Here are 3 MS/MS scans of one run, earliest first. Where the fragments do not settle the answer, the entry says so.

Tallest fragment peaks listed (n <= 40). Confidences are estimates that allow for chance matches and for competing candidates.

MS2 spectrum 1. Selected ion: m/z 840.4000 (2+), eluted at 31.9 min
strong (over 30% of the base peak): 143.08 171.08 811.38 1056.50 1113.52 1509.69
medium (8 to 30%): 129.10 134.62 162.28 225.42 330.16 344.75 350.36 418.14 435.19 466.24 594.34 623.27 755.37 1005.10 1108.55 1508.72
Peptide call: no confident match

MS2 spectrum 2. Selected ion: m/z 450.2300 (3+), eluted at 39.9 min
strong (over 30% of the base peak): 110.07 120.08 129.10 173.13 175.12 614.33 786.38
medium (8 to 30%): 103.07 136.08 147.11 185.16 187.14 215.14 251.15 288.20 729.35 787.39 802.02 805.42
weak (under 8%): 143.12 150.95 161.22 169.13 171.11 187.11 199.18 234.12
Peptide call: unassigned

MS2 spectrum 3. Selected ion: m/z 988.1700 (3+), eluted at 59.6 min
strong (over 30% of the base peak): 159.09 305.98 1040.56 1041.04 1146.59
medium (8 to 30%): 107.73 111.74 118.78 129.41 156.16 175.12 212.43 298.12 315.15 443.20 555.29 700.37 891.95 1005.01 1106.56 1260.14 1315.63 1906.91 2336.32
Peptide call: unknown

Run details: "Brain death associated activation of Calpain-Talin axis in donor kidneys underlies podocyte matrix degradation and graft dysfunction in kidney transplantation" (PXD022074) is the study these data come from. The sample was prepared from Homo sapiens. Sample details: run type: fraction series; material: kidney cortex biopsy, pooled; fraction: gel slice 05. The proteins underwent trypsin digestion. Acquired on Q Exactive HF.